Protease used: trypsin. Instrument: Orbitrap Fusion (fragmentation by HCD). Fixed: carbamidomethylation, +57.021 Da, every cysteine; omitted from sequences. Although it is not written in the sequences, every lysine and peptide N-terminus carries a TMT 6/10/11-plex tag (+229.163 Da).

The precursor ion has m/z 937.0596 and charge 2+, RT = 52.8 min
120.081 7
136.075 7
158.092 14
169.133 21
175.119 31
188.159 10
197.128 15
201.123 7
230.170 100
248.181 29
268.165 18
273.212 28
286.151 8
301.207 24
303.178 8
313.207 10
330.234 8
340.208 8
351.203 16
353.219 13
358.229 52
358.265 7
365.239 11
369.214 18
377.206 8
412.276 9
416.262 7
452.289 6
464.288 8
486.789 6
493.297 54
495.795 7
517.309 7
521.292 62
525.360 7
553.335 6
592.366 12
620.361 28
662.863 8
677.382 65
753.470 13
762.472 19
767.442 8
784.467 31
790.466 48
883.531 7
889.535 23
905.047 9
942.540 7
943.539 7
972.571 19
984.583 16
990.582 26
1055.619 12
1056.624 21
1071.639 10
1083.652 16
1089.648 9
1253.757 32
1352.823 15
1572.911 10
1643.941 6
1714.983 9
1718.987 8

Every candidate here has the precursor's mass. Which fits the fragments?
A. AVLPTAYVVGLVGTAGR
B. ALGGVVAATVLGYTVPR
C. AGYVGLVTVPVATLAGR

C, AGYVGLVTVPVATLAGR. Matched b and y fragment ions: 4 for A, 3 for B and 20 for C.

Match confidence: confident, 99%
Annotation: 136.075 Imm-Y | 158.092 y1-NH3 | 169.133 int(VP-CO) | 175.119 y1 | 197.128 int(VP) | 201.123 int(VT) | 230.170 cleaved tag | 268.165 int(PVA) | 273.212 a1 | 286.151 y3-NH3 | 301.207 b1 | 303.178 y3 | 330.234 a2 | 358.229 b2 | 369.214 int(PVAT) | 416.262 y4 | 493.297 a3 | 517.309 y5 | 521.292 b3 | 553.335 int(PVATLA) | 592.366 a4 | 620.361 b4 | 677.382 b5 | 762.472 a6 | 767.442 y8-NH3 | 784.467 y8 | 790.466 b6 | 883.531 y9 | 889.535 b7 | 972.571 b8-H2O | 984.583 y10 | 990.582 b8 | 1071.639 b9-H2O | 1083.652 y11 | 1089.648 b9 | 1253.757 y13 | 1352.823 y14 | 1572.911 y16